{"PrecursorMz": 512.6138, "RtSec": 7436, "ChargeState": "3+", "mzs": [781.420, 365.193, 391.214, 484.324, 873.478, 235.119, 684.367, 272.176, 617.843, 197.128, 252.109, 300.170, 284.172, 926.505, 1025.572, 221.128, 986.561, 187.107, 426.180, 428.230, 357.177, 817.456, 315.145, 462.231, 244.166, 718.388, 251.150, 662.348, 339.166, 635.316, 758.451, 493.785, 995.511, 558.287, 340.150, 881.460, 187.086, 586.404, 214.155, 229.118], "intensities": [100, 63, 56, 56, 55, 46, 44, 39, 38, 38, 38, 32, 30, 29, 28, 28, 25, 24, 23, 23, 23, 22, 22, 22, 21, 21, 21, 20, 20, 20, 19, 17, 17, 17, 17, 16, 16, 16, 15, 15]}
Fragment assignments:
272.176	a2
284.172	y2
300.170	b2
357.177	internal-QID
391.214	y7^2+
428.230	b3
635.316	internal-PSAELH
684.367	y6
781.420	y7
995.511	y9
Plausible peptides: {"LWQIDVPSAELHK": "99%"}
PTMs: none
Calculated monoisotopic mass: 1534.8144 Da
Explained intensity: 32%
Cleavages seen: 6 of 12
From protein: 4-diphosphocytidyl-2-C-methyl-D-erythritol kinase (ispE, Q8KCC7)
Organism: Chlorobaculum tepidum
Looks chimeric with: STITFIDGDKGILR (3+), giving y5 586.404, y7 758.451, y8 873.478, y9 986.561

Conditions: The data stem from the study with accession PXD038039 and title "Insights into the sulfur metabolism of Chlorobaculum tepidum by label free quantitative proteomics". Source organism: Chlorobaculum tepidum TLS. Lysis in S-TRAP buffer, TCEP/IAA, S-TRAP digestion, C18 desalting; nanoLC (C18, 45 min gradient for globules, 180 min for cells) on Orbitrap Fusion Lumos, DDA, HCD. Proteolytic enzyme: trypsin. Fragmentation was carried out by HCD.